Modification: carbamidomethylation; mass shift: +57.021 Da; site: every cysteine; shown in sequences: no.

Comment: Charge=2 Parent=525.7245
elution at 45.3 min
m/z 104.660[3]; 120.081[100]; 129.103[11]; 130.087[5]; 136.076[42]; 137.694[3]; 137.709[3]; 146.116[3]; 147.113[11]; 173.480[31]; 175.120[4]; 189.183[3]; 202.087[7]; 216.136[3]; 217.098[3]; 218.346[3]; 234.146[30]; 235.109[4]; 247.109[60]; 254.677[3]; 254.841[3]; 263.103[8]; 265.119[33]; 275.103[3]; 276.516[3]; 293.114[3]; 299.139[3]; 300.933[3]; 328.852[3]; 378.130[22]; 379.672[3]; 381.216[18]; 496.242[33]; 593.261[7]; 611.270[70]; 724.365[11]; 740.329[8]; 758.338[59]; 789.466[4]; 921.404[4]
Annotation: y1 at 147.113 | y2 at 234.146 | y3 at 381.216 | y4 at 496.242 | y5 at 611.270 | y6 at 758.338 | y6++ at 379.672 | y7 at 921.404 | b2 at 293.114 | y1-H2O at 129.103 | y1-NH3 at 130.087 | y2-H2O at 216.136 | y5-H2O at 593.261 | y6-H2O at 740.329 | b2-H2O at 275.103 | a2 at 265.119 | internal-FS-H2O at 217.098 | internal-FS at 235.109 | internal-FD at 263.103 | internal-FDD at 378.130 | imm. F at 120.081 | imm. Y at 136.076
Sequence: EYFDDFSK
Match confidence: almost certain
Matched intensity: 76%; Backbone bonds with an ion: 7 of 7; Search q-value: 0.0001; Protein match: Outer membrane protein assembly factor BamA (bamA, Q729H8); Protein positions: 532-539; Residues the ladder does not order: none

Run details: Source organism: Nitratidesulfovibrio vulgaris str. Hildenborough. Sample conditions: strain: Hildenborough DSM 644; material: whole cell pellet; treatment: no sulfamethoxazole; dose: 0 µM; medium: hydrogen, acetate, sulfate; time: day 31, late stationary phase; extract: tryptic digest of crude extract. Proteolysis was carried out with trypsin. Spectra from Orbitrap Fusion, fragmentation method HCD.